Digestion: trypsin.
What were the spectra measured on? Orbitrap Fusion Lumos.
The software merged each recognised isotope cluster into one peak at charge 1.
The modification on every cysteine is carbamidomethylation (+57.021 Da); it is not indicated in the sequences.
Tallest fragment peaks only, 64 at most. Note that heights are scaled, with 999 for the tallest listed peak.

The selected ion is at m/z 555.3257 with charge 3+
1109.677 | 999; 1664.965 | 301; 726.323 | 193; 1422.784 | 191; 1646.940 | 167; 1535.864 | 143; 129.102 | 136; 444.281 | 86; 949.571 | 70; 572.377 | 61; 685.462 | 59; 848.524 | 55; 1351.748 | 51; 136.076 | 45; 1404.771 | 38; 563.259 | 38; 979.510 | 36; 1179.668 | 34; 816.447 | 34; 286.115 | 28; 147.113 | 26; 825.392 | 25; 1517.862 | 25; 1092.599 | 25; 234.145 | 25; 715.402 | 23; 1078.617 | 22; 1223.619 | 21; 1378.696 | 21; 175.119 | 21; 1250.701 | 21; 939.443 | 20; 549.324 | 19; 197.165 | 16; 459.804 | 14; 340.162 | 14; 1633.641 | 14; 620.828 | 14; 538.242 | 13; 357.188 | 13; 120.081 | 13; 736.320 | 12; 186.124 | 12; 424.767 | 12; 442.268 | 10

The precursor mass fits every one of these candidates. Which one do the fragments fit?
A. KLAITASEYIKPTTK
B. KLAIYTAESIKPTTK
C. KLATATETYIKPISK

The peptide is KLATATETYIKPISK (C).

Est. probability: 0.99
Peak assignments: 1422.784 -> y13, 1535.864 -> y14, 129.102 -> y1-H2O, 444.281 -> y4, 949.571 -> y8, 572.377 -> y5, 685.462 -> y6, 848.524 -> y7, 1351.748 -> y12, 136.076 -> immonium Y, 1404.771 -> y13-H2O, 979.510 -> b9, 1179.668 -> y10, 816.447 -> b8, 147.113 -> y1, 1517.862 -> b14, 1092.599 -> b10, 234.145 -> y2, 715.402 -> b7, 1078.617 -> y9, 1250.701 -> y11, 549.324 -> parent-H2O+++, 424.767 -> y7++